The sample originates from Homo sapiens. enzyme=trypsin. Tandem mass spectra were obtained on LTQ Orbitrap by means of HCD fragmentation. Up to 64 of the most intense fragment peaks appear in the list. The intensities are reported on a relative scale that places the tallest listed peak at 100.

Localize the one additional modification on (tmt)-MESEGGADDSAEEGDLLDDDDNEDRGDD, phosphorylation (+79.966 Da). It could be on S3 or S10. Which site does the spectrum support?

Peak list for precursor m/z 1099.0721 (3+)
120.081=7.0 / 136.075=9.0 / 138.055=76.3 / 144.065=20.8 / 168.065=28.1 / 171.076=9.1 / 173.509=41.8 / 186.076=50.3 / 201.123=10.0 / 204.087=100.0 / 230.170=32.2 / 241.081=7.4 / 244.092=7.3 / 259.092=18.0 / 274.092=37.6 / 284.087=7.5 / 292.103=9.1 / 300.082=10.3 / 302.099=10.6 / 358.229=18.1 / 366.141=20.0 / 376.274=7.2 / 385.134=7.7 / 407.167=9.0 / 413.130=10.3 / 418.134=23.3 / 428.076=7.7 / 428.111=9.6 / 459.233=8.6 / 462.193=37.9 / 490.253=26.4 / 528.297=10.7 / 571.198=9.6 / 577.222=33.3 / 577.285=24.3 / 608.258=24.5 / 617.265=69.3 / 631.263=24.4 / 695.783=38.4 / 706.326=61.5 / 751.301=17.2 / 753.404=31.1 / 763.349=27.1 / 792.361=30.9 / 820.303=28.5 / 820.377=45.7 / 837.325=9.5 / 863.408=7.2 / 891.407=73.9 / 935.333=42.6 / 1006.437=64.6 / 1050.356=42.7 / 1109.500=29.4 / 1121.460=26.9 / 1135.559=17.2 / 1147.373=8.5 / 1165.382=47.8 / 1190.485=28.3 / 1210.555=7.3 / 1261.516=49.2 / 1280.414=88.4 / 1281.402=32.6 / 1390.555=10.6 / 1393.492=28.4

When tested against b4 at 706.326, b7 at 891.407 and b8 at 1006.437, the placement at S10 holds and the placement at S3 does not. The modification is on S10: (tmt)-MESEGGADDS(ph)AEEGDLLDDDDNEDRGDD.

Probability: 0.99
Peak labels:
* 230.170 = tag ion
* 241.081 = internal EE-H2O
* 244.092 = internal NE
* 259.092 = internal EE
* 302.099 = internal ADD
* 462.193 = y4
* 490.253 = b2
* 577.222 = y5
* 577.285 = b3
* 706.326 = b4
* 763.349 = b5
* 820.303 = y7
* 820.377 = b6
* 863.408 = a7
* 891.407 = b7
* 935.333 = y8
* 1006.437 = b8
* 1050.356 = y9
* 1121.460 = b9
* 1147.373 = y10-H2O
* 1165.382 = y10
* 1190.485 = b10-H3PO4
* 1261.516 = b11-H3PO4
* 1280.414 = y11
* 1390.555 = b12-H3PO4
* 1393.492 = y12